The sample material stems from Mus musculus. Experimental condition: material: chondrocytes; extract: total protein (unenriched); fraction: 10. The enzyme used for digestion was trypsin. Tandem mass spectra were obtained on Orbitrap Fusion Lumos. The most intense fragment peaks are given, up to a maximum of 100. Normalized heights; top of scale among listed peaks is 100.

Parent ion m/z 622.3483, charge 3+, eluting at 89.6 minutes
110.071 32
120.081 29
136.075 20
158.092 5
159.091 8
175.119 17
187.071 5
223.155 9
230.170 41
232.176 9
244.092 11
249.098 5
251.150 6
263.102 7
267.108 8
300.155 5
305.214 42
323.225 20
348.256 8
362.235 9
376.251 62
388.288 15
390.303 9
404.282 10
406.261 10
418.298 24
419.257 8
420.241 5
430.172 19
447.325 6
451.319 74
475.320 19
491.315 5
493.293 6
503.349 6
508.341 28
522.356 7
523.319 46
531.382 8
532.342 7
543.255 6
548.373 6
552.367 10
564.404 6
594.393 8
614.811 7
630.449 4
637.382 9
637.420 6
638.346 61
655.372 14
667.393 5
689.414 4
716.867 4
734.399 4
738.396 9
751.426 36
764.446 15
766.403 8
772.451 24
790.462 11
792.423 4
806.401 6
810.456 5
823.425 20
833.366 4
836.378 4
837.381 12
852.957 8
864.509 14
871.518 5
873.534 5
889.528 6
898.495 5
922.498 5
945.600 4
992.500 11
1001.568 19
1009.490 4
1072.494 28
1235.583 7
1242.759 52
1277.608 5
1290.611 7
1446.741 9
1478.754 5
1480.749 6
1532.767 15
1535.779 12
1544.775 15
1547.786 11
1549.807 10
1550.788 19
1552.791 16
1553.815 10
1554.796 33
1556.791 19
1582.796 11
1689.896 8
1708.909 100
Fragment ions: cleaved tag (305.214) | a1 (390.303) | b1 (418.298) | y1 (451.319) | b2 (531.382) | b3 (630.449) | y3 (637.420) | b6 (873.534) | y6 (992.500) | y9 (1235.583)
First choice: (tmtpro)-ILVAGDSMDSVK(tmtpro) and a sodium ion in place of a proton (+21.982 Da), position not fixed by the fragments (confidence 40%)